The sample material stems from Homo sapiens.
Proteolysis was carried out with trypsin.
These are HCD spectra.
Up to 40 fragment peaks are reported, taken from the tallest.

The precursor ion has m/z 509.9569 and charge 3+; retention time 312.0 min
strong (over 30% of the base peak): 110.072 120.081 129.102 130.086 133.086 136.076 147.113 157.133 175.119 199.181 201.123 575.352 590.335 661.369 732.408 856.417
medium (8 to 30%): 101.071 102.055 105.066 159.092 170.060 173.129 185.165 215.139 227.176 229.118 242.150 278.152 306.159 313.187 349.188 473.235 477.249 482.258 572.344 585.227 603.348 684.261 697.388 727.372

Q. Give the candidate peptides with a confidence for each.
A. IIVEGGGAVAALQAMK
Confidence: 99%

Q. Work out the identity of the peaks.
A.
129.10	y1-18
147.11	y1
732.41	y7
199.18	a2
661.37	y6
130.09	y1-17
590.34	y5
102.06	Imm-E
227.18	b2
697.39	b8
477.25	y4
101.07	Imm-Q
349.19	y3
313.19	int. ALQ
278.15	y2
242.15	int. AVA

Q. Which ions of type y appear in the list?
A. y1, y2, y3, y4, y5, y6 and y7.

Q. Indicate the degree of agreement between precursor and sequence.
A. The calculated m/z comes out at 509.9570, for an error of -0.1 ppm.